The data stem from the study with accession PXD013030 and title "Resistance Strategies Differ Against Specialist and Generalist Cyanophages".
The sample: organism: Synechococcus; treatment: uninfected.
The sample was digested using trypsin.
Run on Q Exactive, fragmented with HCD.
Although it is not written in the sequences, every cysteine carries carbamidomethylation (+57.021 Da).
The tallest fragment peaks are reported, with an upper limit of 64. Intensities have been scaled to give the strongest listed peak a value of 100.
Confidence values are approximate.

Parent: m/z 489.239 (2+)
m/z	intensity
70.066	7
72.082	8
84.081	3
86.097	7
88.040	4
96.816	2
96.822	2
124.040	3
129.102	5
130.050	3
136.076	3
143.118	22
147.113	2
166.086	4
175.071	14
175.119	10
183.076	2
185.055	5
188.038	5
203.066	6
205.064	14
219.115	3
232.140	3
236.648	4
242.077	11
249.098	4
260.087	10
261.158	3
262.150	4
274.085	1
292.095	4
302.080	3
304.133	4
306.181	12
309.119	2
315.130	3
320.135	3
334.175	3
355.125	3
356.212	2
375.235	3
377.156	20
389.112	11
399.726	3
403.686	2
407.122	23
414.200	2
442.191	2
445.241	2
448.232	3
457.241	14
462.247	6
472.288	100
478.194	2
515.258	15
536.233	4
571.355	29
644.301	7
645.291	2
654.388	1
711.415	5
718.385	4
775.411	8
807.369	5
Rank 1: DSGM[+15.9949]VPISR
Probability: 0.99
Modifications: oxidation on M4 | Monoisotopic mass: 976.4648 Da | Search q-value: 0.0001
Marked peaks: imm P (70.066), imm V (72.082), imm L/I (86.097), a1 (88.040), a2 (175.071), y1 (175.119), b2-H2O (185.055), b2 (203.066), internal GM[+15.9949] (205.064), y4++ (236.648), b3-H2O (242.077), b3 (260.087), y2 (262.150), internal SGM[+15.9949]-H2O (274.085), internal SGM[+15.9949] (292.095), internal GM[+15.9949]V (304.133), y3 (375.235), b4-H2O (389.112), b4 (407.122), b5-CH4SO (442.191), prec-CH4SO++ (457.241), y4 (472.288), y5 (571.355), y6-CH4SO (654.388), y7-CH4SO (711.415), y6 (718.385), y7 (775.411)